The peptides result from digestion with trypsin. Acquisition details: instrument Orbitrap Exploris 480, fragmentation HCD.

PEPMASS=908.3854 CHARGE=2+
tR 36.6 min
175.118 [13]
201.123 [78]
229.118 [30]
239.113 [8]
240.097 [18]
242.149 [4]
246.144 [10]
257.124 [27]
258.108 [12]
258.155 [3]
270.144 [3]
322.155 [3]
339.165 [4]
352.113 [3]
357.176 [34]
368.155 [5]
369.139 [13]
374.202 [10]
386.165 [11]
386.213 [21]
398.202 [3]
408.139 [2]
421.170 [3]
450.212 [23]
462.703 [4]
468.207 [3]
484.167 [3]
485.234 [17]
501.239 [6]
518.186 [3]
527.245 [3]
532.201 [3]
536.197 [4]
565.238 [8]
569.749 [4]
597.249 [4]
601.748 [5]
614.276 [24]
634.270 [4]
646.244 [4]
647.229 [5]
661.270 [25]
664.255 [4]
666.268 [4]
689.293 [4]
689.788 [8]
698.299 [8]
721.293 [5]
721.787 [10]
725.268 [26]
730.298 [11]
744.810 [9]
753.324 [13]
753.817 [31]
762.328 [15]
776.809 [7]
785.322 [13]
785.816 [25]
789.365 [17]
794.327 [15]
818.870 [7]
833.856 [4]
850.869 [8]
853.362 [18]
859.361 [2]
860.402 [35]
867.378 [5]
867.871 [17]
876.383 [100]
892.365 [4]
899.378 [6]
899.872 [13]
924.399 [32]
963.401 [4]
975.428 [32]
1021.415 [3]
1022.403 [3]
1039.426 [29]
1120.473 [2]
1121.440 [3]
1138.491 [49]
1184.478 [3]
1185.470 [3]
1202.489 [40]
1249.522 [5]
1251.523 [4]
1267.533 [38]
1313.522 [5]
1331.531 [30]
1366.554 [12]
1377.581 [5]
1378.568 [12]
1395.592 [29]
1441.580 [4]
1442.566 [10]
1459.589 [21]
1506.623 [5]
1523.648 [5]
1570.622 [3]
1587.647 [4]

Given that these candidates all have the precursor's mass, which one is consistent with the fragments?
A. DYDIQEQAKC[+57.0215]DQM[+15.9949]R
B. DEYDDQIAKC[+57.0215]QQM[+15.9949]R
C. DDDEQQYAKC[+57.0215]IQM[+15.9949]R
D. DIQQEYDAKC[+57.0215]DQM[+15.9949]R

D, that is, DIQQEYDAKC[+57.0215]DQM[+15.9949]R.

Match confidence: firm
Identified fragments: [(175.12, "y1"), (201.12, "a2"), (229.12, "b2"), (240.10, "int(QE-H2O)"), (242.15, "int(IQ)"), (257.12, "int(QQ)"), (258.11, "int(QE)"), (258.16, "y2-CH4SO"), (322.16, "y2"), (339.17, "b3-H2O"), (357.18, "b3"), (368.16, "int(QQE-H2O)"), (386.17, "int(QQE)"), (386.21, "y3-CH4SO"), (408.14, "int(EYD)"), (421.17, "int(QEY)"), (450.21, "y3"), (462.70, "y7++"), (468.21, "b4-NH3"), (485.23, "b4"), (501.24, "y4-CH4SO"), (536.20, "int(QEYD)"), (565.24, "y4"), (569.75, "y9-CH4SO++"), (597.25, "b5-NH3"), (601.75, "y9++"), (614.28, "b5"), (634.27, "y10-CH4SO++"), (661.27, "y5-CH4SO"), (666.27, "y10++"), (698.30, "y11-CH4SO++"), (721.29, "y11-H2O++"), (721.79, "y11-NH3++"), (725.27, "y5"), (730.30, "y11++"), (762.33, "y12-CH4SO++"), (785.32, "y12-H2O++"), (785.82, "y12-NH3++"), (789.37, "y6-CH4SO"), (794.33, "y12++"), (818.87, "y13-CH4SO++"), (850.87, "y13++"), (853.36, "y6"), (860.40, "y7-CH4SO"), (876.38, "p-CH4SO++"), (892.37, "b7"), (899.38, "p-H2O++"), (899.87, "p-NH3++"), (924.40, "y7"), (963.40, "b8"), (975.43, "y8-CH4SO"), (1021.42, "y8-H2O"), (1022.40, "y8-NH3"), (1039.43, "y8"), (1138.49, "y9-CH4SO"), (1184.48, "y9-H2O"), (1185.47, "y9-NH3"), (1202.49, "y9"), (1251.52, "b10"), (1267.53, "y10-CH4SO"), (1313.52, "y10-H2O"), (1331.53, "y10"), (1366.55, "b11"), (1395.59, "y11-CH4SO"), (1441.58, "y11-H2O"), (1442.57, "y11-NH3"), (1459.59, "y11"), (1523.65, "y12-CH4SO"), (1570.62, "y12-NH3"), (1587.65, "y12")]